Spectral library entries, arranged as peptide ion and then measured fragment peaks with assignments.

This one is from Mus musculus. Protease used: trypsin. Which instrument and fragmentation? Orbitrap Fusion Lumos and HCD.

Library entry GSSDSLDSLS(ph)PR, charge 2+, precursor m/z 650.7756
BEGIN PEAKS
117.0656; 99 <a2>
129.1020; 661
130.0862; 93
145.0609; 125 <b2>
147.1127; 177
157.0608; 82
167.0811; 131
173.1279; 109 <internal SL-CO>
175.1190; 220 <y1>
178.2311; 102
201.1226; 89 <internal SL>
203.0661; 165 <internal SD>
214.0822; 149 <b3-H2O>
226.1183; 89
272.0883; 127 <internal SSD-H2O>
272.1718; 895 <y2>
290.0981; 125 <internal SSD>
311.0989; 86
329.1093; 104 <b4-H2O>
341.1947; 110 <y3-H3PO4>
385.1695; 80
416.1420; 129 <b5-H2O>
439.1696; 156 <y3>
454.2765; 149 <y4-H3PO4>
520.7558; 88
541.3106; 430 <y5-H3PO4>
601.8028; 131
602.2896; 183
633.2945; 80
639.2925; 209 <y5>
656.3367; 1000 <y6-H3PO4>
754.3151; 484 <y6>
769.4194; 330 <y7-H3PO4>
856.4509; 484 <y8-H3PO4>
863.4086; 121
867.3998; 157 <y7>
954.4284; 138 <y8>
971.4771; 252 <y9-H3PO4>
1058.5100; 139 <y10-H3PO4>
1069.4458; 82 <y9>
END PEAKS
Match confidence: 99%